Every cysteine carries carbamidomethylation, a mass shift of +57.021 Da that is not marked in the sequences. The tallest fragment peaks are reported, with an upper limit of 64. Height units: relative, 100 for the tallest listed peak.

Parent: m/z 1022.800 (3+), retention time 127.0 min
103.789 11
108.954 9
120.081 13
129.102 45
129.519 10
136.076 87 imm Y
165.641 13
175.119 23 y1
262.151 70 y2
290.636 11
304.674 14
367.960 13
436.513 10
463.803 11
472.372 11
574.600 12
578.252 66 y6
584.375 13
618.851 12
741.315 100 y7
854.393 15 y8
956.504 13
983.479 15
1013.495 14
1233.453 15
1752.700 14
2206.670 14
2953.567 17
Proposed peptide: KAALDEAQ(deam)GVGLDSTGYYDQEIYGGSDSR, probability 25%; KAALDEAQGVGLDSTGYYDQ(deam)EIYGGSDSR, probability 20%; KAALDEAQGVGLDSTGYYDQEIYGGSDSR via the M+1 peak, probability 15%
Neutral mass: 3065.378 Da

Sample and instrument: The sample was sourced from Homo sapiens. Recorded for this sample: strain: primary human umbilical vein endothelial cells (HUVEC); material: cells; extract: nuclear protein fraction; treatment: untreated control; method: Q Exactive, data-dependent label-free. Enzymatic digestion was performed using trypsin. Fragmentation = HCD.